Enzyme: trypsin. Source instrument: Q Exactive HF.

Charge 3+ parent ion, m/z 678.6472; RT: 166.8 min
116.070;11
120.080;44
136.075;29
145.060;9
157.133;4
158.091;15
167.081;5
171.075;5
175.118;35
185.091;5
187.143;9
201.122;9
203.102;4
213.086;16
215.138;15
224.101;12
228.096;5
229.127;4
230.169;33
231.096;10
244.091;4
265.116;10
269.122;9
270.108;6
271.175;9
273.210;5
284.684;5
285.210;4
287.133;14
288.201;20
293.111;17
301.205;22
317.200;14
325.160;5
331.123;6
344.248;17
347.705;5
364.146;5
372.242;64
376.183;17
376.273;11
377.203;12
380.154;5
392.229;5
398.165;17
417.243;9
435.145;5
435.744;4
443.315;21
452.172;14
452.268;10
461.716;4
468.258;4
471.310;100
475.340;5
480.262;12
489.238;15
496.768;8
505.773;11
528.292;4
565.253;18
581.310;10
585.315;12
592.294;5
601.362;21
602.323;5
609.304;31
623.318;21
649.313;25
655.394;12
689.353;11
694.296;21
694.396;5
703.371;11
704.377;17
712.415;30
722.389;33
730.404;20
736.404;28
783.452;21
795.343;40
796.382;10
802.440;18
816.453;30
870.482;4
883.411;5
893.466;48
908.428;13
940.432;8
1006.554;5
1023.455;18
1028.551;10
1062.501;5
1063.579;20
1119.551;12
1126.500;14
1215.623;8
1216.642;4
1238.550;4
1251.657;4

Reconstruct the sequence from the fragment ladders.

Precursor m/z 678.6472, charge 3+, neutral mass 2032.920 Da.

y series, reading in from the C-terminus, initial value water plus a proton (19.018):
y1 175.118: +156.100 = R
y3 452.172: +277.054 = tentatively C(+45.99) + Q, order unknown
y4 565.253: +113.081 = L/I
y5 694.296: +129.043 = E
y6 795.343: +101.047 = T
y7 908.428: +113.085 = L/I
y8 1023.455: +115.027 = D
y? 1238.550: +215.095 = tentatively N + T, or Q + S, order unknown
Intact peptide (MH+) less the final y ion: 795.38 = a gap that this step does not resolve

We read the b series from the N-terminus, starting from a proton (1.007):
b1 377.203: +376.196 = M(+15.99) with the terminal +229.16
b3 592.294: +215.091 = tentatively N + T, or Q + S, order unknown
b4 649.313: +57.019 = G
b5 796.382: +147.069 = F
b6 883.411: +87.029 = S
b7 940.432: +57.021 = G
b? 1126.500: +186.068 = tentatively W, or A + D, or E + G, order unknown

Given the precursor mass, the b ion at 940.432 and the y ion at 1023.455 break bonds that are 71.05 apart: A

Putting the steps together: [TMT6plex]-M[Oxidation][215.091 Da]GFSGADLTEL[277.054 Da]R. This is not a full sequence. Read L as L or I.

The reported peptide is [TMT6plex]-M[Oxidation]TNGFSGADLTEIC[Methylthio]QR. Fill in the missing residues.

215.091 = TN (calculated 215.091)
277.054 = C[Methylthio]Q (calculated 277.055)
Calculated mass 2032.922 Da; observed 2032.920 Da.

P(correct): 0.99
Marked peaks:
- imm F, 120.080
- y1-NH3, 158.091
- y1, 175.118
- intact tag, 230.169
- internal GAD, 244.091
- internal SGAD, 331.123
- b1, 377.203
- y3-NH3, 435.145
- y3, 452.172
- b3-CH4SO, 528.292
- y4, 565.253
- b4-CH4SO, 585.315
- b3, 592.294
- b4, 649.313
- y5, 694.296
- y6, 795.343
- b5, 796.382
- b6, 883.411
- y7, 908.428
- b7, 940.432
- y8, 1023.455
- b9-CH4SO, 1062.501
- b9, 1126.500
- y11, 1238.550